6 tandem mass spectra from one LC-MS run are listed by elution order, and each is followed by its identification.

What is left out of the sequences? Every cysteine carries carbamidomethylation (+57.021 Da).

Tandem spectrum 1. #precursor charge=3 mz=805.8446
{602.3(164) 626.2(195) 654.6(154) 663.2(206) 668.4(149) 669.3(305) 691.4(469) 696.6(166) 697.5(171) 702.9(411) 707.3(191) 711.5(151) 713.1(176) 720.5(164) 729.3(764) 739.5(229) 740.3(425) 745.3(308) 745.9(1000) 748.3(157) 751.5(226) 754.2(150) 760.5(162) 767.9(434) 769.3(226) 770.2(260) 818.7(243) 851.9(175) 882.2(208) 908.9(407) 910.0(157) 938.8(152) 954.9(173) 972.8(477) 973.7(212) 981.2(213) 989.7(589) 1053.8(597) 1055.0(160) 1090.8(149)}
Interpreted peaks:
1090.8  y9
851.9  y14++
908.9  y15++ +L
972.8  y16++ +K
729.3  y18+++ +LK
767.9  y19+++ +D
989.7  b17++
1053.8  b18++ +K
702.9  b18+++
Potential peptides:
#1 DDLKKLNKNKKLVKKLAKKY | strong
Intensity explained: 35%
Measured neutral mass: 2414.512 Da

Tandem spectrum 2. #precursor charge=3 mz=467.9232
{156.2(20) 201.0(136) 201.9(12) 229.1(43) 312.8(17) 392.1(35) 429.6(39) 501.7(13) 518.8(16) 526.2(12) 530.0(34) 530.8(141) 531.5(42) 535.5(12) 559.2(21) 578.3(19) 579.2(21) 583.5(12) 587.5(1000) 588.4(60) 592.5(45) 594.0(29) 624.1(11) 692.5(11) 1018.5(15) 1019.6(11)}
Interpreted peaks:
530.8  y8++
587.5  y9++ +I
392.1  y9+++
429.6  y10+++ +I
229.1  b2 +DI
201.0  a2
Potential peptides:
#1 DIICFEKKLVH | strong
Intensity explained: 76%
Measured neutral mass: 1400.748 Da

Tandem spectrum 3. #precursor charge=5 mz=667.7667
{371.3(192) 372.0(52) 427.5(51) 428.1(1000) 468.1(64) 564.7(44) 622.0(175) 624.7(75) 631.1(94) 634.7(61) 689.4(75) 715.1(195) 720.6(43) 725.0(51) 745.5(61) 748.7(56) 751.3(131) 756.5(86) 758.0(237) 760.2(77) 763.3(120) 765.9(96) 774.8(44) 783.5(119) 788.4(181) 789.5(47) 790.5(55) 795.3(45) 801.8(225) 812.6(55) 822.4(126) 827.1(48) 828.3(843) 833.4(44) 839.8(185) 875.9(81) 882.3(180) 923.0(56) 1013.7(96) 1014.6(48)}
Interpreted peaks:
428.1  y7++
875.9  b16++
1013.7  b18++ +FE
756.5  b20+++ +KL
371.3  y3-H2O
689.4  b7-H2O
Potential peptides:
#1 DATGPKHINMEISRAQFEKLVDPLVRRTI | strong
Intensity explained: 28%
Measured neutral mass: 3333.797 Da

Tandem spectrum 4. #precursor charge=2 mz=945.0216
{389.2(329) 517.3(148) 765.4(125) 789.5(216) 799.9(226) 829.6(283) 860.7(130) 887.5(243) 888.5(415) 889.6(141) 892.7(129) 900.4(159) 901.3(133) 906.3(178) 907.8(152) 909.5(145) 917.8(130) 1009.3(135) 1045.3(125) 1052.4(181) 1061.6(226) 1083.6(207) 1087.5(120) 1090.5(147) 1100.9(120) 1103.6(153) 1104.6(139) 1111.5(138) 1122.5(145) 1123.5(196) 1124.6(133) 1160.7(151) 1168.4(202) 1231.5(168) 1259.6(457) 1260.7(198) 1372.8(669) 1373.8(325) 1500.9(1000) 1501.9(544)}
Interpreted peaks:
389.2  y3 +PLC
517.3  y4 +K
887.5  y15++
789.5  b6
888.5  b7 +V
1103.6  b9 +SQ
1160.7  b10 +G
1259.6  b11 +V
1372.8  b12 +I
1500.9  b13 +K
1083.6  y10-NH3
889.6  b7 isotope
1260.7  b11 isotope
1373.8  b12 isotope
1501.9  b13 isotope
Potential peptides:
#1 DQIRYLVSQGVIKPLC | very strong
Intensity explained: 57%
Measured neutral mass: 1888.029 Da

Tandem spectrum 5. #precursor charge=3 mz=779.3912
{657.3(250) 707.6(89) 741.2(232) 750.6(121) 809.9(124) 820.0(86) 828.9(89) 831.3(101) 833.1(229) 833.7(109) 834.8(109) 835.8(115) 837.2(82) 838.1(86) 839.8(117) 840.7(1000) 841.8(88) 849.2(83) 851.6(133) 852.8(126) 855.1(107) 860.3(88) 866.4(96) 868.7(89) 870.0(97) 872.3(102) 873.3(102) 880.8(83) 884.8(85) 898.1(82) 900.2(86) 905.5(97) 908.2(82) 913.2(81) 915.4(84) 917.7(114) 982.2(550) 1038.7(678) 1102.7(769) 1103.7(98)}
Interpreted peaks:
657.3  y5
849.2  y13++
840.7  b13++
982.2  b15++ +PW
1038.7  b16++ +L
1102.7  b17++ +Q
Potential peptides:
#1 DLTYFYKQYKSIEPWLQN | strong
Intensity explained: 48%
Measured neutral mass: 2335.152 Da

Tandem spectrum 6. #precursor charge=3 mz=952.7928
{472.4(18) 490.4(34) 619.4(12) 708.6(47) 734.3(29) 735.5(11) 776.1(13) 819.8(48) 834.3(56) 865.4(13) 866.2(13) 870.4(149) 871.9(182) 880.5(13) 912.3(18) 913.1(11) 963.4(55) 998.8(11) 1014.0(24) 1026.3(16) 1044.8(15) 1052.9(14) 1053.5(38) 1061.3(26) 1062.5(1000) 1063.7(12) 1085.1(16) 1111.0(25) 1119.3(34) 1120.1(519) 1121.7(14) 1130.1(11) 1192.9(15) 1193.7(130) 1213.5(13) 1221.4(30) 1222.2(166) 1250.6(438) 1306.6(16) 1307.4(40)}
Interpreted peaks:
819.8  y14++
870.4  y15++ +T
963.4  y16++ +W
1014.0  y17++ +T
1062.5  y18++ +P
708.6  y18+++
1221.4  y21++ +GFD
1250.6  y22++ +G
871.9  y23+++ +L
734.3  b7
735.5  b7 isotope
Potential peptides:
#1 DELGGFDPTWTSGFIQIESMRLRNS | strong
Intensity explained: 60%
Measured neutral mass: 2855.357 Da

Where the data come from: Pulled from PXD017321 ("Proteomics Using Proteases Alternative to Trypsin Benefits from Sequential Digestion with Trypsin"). Organism(s): Schizosaccharomyces pombe OY26. Experimental condition: strain: oy26; material: whole cell lysate; extract: in-gel digest with AspN. The proteins underwent Asp-N digestion. Instrument: LTQ Orbitrap Elite, CID. Fragment tolerance: 0.5 m/z.